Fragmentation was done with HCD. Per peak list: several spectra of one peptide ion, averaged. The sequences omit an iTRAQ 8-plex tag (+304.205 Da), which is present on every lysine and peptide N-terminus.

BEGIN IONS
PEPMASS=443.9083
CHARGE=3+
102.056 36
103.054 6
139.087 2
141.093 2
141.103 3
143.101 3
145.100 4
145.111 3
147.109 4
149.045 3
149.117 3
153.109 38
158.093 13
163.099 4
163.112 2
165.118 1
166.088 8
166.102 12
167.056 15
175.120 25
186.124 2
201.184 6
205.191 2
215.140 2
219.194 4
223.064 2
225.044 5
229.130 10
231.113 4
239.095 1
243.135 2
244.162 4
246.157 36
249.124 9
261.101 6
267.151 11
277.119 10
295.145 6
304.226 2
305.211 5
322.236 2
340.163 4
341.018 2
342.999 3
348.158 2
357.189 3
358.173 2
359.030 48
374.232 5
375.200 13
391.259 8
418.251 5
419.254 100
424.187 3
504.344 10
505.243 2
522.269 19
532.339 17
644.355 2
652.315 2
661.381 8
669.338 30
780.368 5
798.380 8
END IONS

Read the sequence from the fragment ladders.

Precursor at m/z 443.9083 and 3+, hence neutral mass 1328.703 Da.

y-ion ladder, read starting at the C-terminus, from H2O plus a proton (19.018):
y1 175.120: +156.102 = R
y2 246.157: +71.037 = A
y3 375.200: +129.043 = E
y4 522.269: +147.069 = F
y5 669.338: +147.069 = F
y6 798.380: +129.042 = E
Going from the last y ion to the whole peptide (MH+): 531.33 = maybe A + R, or L/I + N, or Q + V, after taking off the terminal +304.21; order not shown

Series: b; read from: N-terminus; start: a proton (1.007):
b1 419.254: +418.247 = N with the terminal +304.21
b2 532.339: +113.085 = L/I
b3 661.381: +129.042 = E

Peptide match NIEFFEAR; calc. mass 1328.703 Da. The mass differences alone cannot distinguish L from I.

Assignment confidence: near certain, 99%
Ion assignments: b1 419.254, immonium E 102.056, y2 246.157, y5 669.338, y1 175.120, y4 522.269, b2 532.339, y1-NH3 158.093, y3 375.200, internal FF-CO 267.151, internal EF 277.119, a2 504.344, y2-NH3 229.130, internal EF-CO 249.124, b3 661.381, y6 798.380, a1 391.259, internal FF 295.145, y6-H2O 780.368, cleaved tag 305.211, internal EFF 424.187, y3-H2O 357.189, internal IE-CO 215.140, y4-NH3 505.243, internal IE 243.135, internal FEA 348.158, y3-NH3 358.173, b3-NH3 644.355, y5-NH3 652.315